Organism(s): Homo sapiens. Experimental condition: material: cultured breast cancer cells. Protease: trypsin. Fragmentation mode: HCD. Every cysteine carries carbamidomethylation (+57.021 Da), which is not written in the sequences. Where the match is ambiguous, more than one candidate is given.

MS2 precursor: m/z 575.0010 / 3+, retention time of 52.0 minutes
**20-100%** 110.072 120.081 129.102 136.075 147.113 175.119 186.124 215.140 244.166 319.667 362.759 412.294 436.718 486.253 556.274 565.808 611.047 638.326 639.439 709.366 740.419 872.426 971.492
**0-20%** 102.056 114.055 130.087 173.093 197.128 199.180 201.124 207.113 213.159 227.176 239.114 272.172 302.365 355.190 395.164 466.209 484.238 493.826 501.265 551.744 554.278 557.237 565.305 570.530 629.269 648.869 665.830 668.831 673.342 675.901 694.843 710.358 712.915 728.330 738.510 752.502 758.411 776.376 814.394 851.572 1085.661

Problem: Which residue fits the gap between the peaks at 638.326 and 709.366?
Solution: It works out to 71.040, which fits alanine (A) (residue mass 71.037).

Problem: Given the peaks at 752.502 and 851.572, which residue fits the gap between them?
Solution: Spacing 99.070 -> valine (V), residue mass 99.068.

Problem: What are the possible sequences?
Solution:
  (ac)-AGKKVLIVYAHQEPK: very high, 99%

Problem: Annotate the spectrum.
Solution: immonium E = 102.056, immonium H = 110.072, b(1) = 114.055, y(1)-H2O = 129.102, y(1)-NH3 = 130.087, immonium Y = 136.075, y(1) = 147.113, GK internal = 186.124, LI-CO internal = 199.180, VL internal = 213.159, LI internal = 227.176, y(2) = 244.166, y(5)^2 = 319.667, y(6)^2 = 355.190, y(7)^2 = 436.718, y(4)-NH3 = 484.238, y(8)^2 = 486.253, y(4) = 501.265, y(5) = 638.326, y(11)^2 = 648.869, b(12)^2 = 675.901, y(6) = 709.366, y(12)^2 = 712.915, b(13)^2 = 740.419, b(7) = 752.502, b(8) = 851.572, y(7) = 872.426, y(8) = 971.492, b(10) = 1085.661

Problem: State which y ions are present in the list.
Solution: y1, y2, y4, y5, y6, y7, y8, y11 and y12.